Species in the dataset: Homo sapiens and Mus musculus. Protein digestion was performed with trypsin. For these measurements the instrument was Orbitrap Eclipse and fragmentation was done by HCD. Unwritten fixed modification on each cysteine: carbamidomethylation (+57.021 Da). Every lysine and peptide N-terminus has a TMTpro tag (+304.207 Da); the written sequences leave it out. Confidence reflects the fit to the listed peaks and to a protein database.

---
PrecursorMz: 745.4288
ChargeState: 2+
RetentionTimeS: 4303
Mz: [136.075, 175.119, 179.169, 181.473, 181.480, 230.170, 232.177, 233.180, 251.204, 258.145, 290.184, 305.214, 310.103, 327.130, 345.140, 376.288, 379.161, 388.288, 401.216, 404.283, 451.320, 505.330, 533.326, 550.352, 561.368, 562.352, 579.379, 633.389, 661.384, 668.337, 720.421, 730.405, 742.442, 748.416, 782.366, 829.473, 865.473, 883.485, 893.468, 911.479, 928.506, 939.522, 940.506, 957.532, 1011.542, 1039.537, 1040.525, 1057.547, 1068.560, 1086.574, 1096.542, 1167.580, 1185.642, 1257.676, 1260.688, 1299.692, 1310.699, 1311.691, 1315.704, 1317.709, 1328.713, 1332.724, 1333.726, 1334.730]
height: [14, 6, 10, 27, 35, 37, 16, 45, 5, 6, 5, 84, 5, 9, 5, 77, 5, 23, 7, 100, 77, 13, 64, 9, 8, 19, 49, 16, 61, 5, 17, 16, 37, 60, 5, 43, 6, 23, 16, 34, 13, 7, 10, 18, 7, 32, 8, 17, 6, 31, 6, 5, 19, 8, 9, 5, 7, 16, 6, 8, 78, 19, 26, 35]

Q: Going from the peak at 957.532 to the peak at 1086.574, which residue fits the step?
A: Delta = 129.042; match: glutamate (E) (residue mass 129.043).

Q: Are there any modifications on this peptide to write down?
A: No, none to report.

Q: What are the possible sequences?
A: VEQSYQK
Reliability: 0.99

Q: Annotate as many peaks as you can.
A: 404.283 = b1 | 305.214 = intact tag | 451.320 = y1 | 376.288 = a1 | 533.326 = b2 | 661.384 = b3 | 748.416 = b4 | 579.379 = y2 | 829.473 = y4 | 742.442 = y3 | 911.479 = b5 | 1039.537 = b6 | 1086.574 = y6 | 883.485 = a5 | 562.352 = y2-NH3 | 957.532 = y5 | 720.421 = a4 | 893.468 = b5-H2O | 633.389 = a3 | 730.405 = b4-H2O | 136.075 = immonium Y | 505.330 = a2 | 940.506 = y5-NH3 | 327.130 = int EQS-H2O | 561.368 = y2-H2O | 1011.542 = a6 | 939.522 = y5-H2O | 1068.560 = y6-H2O | 379.161 = int QSY | 345.140 = int EQS